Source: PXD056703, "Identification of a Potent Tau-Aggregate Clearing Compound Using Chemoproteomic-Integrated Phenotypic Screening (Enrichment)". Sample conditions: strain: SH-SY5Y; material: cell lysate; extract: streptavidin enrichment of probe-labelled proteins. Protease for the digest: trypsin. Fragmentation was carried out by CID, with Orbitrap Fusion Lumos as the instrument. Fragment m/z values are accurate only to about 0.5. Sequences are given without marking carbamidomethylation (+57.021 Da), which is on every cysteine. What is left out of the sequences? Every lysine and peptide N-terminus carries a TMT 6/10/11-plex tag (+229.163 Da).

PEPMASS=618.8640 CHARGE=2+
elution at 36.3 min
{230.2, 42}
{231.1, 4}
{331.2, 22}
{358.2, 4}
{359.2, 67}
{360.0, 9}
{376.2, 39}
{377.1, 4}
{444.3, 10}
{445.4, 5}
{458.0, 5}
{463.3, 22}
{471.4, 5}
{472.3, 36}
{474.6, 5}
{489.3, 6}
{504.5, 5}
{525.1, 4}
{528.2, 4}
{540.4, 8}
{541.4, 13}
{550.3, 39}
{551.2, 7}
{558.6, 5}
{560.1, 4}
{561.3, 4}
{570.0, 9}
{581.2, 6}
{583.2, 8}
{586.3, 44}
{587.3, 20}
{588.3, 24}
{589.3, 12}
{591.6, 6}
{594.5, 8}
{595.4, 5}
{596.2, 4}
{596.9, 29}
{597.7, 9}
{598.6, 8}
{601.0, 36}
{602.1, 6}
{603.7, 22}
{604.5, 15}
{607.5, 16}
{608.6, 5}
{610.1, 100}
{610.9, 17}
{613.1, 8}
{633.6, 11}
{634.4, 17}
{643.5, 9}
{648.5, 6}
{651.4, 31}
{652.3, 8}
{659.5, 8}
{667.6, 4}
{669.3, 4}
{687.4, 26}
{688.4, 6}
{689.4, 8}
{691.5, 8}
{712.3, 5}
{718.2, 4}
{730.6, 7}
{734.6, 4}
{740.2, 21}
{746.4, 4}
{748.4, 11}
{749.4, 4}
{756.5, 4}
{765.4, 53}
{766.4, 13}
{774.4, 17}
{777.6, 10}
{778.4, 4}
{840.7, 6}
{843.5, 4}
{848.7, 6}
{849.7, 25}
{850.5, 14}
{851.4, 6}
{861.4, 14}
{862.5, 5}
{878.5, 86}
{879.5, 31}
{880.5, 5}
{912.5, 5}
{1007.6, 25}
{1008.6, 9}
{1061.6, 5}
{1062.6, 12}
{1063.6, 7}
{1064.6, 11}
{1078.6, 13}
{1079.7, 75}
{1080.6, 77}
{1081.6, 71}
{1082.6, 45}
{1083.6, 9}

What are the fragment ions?
376.2 (y1+ +K), 463.3 (y2+ +S), 550.3 (y3+ +S), 651.4 (y4+ +T), 765.4 (y5+ +N), 878.5 (y6+ +L), 359.2 (b1+ +E), 472.3 (b2+ +L), 586.3 (b3+ +N), 687.4 (b4+ +T), 774.4 (b5+ +S), 861.4 (b6+ +S), 756.5 (b5-H2O+), 843.5 (b6-H2O+), 331.2 (a1+), 444.3 (a2+), 746.4 (a5+), 610.1 (prec-H2O++), 360.0 (b1+ iso1), 377.1 (y1+ iso1), 551.2 (y3+ iso1), 587.3 (b3+ iso1), 652.3 (y4+ iso1), 688.4 (b4+ iso1), 766.4 (y5+ iso1), 862.5 (b6+ iso1), 879.5 (y6+ iso1)

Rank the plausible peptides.
ELNTSSK, very strong